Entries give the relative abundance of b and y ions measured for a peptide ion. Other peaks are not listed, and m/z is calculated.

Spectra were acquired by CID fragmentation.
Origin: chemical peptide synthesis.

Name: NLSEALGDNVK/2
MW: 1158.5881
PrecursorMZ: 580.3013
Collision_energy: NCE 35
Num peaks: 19
228.134 25 b2
246.181 2 y2
315.166 4 b3
360.224 5 y3
444.209 4 b4
466.738 2 y9++
475.251 10 y4
515.246 12 b5
523.280 5 y10++
532.273 59 y5
628.330 22 b6
645.357 25 y6
685.352 5 b7
716.394 27 y7
800.378 4 b8
845.436 25 y8
914.421 5 b9
932.468 100 y9
1013.490 7 b10

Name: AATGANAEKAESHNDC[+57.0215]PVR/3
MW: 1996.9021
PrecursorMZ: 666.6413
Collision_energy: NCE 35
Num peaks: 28
244.129 1 b3
371.240 4 y3
372.188 2 b5
449.203 5 y7++
492.719 13 y8++
531.271 23 y4
557.268 3 b7
592.759 4 y10++
619.792 100 b13++
646.298 16 y5
656.807 17 y11++
676.813 1 b14++
721.328 8 y12++
734.327 16 b15++
756.847 11 y13++
760.341 14 y6
814.405 31 b9
849.387 15 y15++
877.897 39 y16++
885.442 1 b10
897.400 3 y7
912.402 4 b18++
928.421 37 y17++
984.432 3 y8
1014.485 7 b11
1101.517 1 b12
1113.474 2 y9
1184.511 1 y10

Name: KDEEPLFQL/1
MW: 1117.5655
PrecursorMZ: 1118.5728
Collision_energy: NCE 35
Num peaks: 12
373.172 1 b3
407.229 4 y3
502.214 8 b4
520.313 2 y4
599.267 5 b5
617.366 80 y5
712.351 30 b6
746.408 5 y6
859.420 100 b7
875.451 2 y7
987.478 99 b8
990.478 1 y8

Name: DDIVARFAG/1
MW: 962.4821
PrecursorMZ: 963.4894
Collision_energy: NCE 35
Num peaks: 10
344.145 2 b3
443.214 2 b4
450.246 1 y4
521.283 1 y5
620.352 1 y6
670.352 8 b6
733.436 100 y7
817.420 3 b7
848.462 53 y8
888.457 5 b8

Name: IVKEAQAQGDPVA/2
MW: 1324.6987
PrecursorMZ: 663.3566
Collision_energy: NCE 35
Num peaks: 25
213.160 3 b2
286.176 56 y3
341.255 8 b3
401.203 4 y4
458.225 30 y5
463.259 2 b9++
470.297 7 b4
520.772 5 b10++
541.334 16 b5
557.280 17 y11++
569.299 28 b11++
586.283 30 y6
606.815 23 y12++
618.833 77 b12++
657.320 8 y7
669.393 10 b6
740.430 40 b7
785.379 18 y8
856.416 5 y9
868.489 77 b8
925.510 10 b9
985.458 19 y10
1040.537 100 b10
1113.553 18 y11
1137.590 2 b11